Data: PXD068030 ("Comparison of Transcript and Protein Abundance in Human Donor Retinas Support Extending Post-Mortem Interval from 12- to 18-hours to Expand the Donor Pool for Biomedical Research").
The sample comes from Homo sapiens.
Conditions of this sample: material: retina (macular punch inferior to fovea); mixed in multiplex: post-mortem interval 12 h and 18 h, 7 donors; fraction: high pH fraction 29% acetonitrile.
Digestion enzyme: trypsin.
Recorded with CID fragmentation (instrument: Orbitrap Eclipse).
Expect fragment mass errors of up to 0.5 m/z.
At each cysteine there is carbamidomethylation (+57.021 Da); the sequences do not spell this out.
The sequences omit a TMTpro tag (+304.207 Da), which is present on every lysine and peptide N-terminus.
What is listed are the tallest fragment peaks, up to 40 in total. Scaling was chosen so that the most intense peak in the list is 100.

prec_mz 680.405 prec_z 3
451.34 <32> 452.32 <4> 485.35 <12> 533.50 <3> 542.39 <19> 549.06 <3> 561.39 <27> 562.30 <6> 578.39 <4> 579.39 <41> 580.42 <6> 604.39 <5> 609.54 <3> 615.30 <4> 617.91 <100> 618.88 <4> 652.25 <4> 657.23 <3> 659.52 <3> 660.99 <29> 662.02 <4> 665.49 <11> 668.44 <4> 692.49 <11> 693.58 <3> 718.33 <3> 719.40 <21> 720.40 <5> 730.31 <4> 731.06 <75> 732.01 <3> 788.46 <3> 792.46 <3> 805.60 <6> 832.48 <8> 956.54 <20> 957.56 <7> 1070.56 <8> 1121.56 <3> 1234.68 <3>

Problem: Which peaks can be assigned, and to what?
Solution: 451.34 y1, 579.39 y2, 692.49 y3, 805.60 y4, 792.46 b5, 1121.56 b8, 1234.68 b9, 617.91 b9^2, 731.06 b11^2, 788.46 y4-NH3, 665.49 b10-H2O^2, 561.39 b8^2 or y2-H2O, 452.32 y1 13C, 580.42 y2 13C, 693.58 y3 13C

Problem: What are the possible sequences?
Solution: SSQGQSELILLQK
Assignment confidence: 99%